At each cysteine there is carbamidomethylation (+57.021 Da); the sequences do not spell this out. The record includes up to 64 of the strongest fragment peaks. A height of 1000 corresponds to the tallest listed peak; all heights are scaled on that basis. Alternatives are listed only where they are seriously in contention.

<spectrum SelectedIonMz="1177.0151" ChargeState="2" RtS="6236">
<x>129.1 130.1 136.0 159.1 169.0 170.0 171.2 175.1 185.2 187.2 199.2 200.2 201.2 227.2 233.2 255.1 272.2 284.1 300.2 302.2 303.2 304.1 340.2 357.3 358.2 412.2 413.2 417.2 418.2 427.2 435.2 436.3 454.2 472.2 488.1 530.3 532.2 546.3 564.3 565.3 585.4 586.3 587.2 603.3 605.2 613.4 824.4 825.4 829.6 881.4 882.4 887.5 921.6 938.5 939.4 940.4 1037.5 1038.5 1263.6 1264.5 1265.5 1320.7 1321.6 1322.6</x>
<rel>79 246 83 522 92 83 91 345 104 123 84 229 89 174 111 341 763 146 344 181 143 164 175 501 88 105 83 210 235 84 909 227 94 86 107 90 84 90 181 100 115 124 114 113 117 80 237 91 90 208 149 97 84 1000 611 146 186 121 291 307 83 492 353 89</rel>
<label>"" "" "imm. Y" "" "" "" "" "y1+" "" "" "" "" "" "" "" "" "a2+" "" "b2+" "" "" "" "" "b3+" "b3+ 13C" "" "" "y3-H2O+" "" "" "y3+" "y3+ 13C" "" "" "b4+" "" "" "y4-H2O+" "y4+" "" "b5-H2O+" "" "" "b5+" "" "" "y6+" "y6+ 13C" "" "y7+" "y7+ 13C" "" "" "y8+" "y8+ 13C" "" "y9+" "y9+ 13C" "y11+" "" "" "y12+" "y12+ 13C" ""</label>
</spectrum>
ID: WLGMDWDEGPEVGGPYEPYR
Confidence in the match: very high, 98%
Also possible: none close
Monoisotopic mass: 2352.0157 Da
Matched intensity: 59%
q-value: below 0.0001
Protein's organism: Mycolicibacterium smegmatis
Neutral mass: 2352.016 Da
Order not fixed by the main ion series: W1-L2, W6-E8, P10-E11, P15-Y16, P18-Y19

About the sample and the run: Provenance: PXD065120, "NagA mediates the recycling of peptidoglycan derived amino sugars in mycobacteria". Sample organism: Mycolicibacterium smegmatis. Proteins were subjected to digestion with trypsin. The mass spectrometer was Orbitrap Fusion. Fragment m/z values are accurate only to about 0.5.